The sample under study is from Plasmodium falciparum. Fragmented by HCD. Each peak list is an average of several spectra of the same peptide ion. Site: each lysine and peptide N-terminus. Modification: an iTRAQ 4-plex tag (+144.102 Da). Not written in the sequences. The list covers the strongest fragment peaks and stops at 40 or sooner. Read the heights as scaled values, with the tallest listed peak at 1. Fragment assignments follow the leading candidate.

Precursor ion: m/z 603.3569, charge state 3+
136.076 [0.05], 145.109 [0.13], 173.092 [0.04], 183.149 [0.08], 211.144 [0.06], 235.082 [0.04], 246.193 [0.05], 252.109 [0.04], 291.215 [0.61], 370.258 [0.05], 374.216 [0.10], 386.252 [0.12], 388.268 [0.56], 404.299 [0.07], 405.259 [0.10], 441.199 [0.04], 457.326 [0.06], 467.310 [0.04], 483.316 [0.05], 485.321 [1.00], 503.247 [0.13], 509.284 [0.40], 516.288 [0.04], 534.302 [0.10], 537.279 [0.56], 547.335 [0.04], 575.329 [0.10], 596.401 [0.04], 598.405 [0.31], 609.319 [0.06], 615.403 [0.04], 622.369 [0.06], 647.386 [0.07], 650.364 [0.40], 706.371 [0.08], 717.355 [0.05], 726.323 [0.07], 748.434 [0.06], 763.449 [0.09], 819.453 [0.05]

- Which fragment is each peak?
  291.215 is y1 +K; 534.302 is y3 +EN; 647.386 is y4 +L; 748.434 is y5 +T; 405.259 is b2 +FI; 615.403 is b4 +PI; 516.288 is y3-H2O; 145.109 is whole tag

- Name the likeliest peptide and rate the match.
  1) FIPINAFITLENK [high]

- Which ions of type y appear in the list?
  y1, y3, y4 and y5.